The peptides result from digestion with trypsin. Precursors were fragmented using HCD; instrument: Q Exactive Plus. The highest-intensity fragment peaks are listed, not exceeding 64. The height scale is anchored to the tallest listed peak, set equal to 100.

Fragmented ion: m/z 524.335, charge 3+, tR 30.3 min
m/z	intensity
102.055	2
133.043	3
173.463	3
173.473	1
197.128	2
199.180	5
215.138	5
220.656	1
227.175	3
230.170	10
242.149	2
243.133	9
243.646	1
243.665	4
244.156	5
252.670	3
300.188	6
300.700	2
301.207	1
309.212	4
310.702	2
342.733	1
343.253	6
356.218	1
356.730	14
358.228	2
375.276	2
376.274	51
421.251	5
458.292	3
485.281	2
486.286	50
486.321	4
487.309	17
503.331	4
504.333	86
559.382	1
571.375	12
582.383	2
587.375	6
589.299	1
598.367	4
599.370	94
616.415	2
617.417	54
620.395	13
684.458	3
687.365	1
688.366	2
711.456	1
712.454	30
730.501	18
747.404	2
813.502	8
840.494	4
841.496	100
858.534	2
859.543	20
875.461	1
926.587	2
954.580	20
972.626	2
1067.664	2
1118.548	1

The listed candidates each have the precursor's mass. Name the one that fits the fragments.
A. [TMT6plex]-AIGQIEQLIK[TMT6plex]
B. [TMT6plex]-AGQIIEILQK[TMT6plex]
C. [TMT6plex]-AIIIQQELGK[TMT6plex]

Choice B ([TMT6plex]-AGQIIEILQK[TMT6plex]). Ion matches (b and y): 8 for A, 16 for B and 2 for C.

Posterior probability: 0.99
Matched peaks:
* 102.055 = E immonium
* 199.180 = int II-CO
* 215.138 = int IE-CO
* 227.175 = int II
* 230.170 = tag ion
* 242.149 = int QI
* 243.133 = int IE
* 244.156 = y(2)-NH3++
* 252.670 = y(2)++
* 300.700 = y(3)-NH3++
* 301.207 = b(1)
* 309.212 = y(3)++
* 356.218 = int IIE
* 358.228 = b(2)
* 376.274 = y(1)
* 458.292 = a(3)
* 486.286 = b(3)
* 486.321 = y(2)-H2O
* 487.309 = y(2)-NH3
* 504.333 = y(2)
* 571.375 = a(4)
* 599.370 = b(4)
* 617.417 = y(3)
* 684.458 = a(5)
* 712.454 = b(5)
* 730.501 = y(4)
* 813.502 = a(6)
* 841.496 = b(6)
* 859.543 = y(5)
* 926.587 = a(7)
* 954.580 = b(7)
* 972.626 = y(6)
* 1067.664 = b(8)